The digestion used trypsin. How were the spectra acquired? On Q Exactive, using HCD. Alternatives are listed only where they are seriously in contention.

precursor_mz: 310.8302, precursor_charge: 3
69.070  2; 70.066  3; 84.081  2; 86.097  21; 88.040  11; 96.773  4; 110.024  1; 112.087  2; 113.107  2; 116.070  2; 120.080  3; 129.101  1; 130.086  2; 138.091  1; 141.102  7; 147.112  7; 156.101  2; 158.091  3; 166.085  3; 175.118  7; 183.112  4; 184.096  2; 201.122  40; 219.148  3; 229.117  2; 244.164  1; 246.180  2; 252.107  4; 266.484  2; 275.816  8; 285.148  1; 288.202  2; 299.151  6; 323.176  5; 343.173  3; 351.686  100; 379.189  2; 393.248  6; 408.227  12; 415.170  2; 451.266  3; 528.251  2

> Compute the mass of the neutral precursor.
M = (m/z − 1.00728) × 3 = 929.469 Da.

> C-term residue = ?
Arginine (R)

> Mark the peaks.
351.686	y5(2+)
201.122	a2
86.097	imm. L/I
408.227	y6(2+)
88.040	a1
175.118	y1
323.176	y4(2+)
252.107	int. GH[Carbamidomethyl]
451.266	y3
158.091	y1-NH3
343.173	y5-NH3(2+)
288.202	y2
229.117	b2
528.251	int. LGH[Carbamidomethyl]Y
415.170	int. GH[Carbamidomethyl]Y
112.087	imm. R-NH3

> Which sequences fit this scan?
DLGH[Carbamidomethyl]YLR (probable)

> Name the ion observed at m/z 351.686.
m/z 351.686 = y5(2+); the last 5 residues (GHYLR), charge 2+.

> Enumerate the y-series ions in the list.
y1, y2, y3, y4, y5 and y6.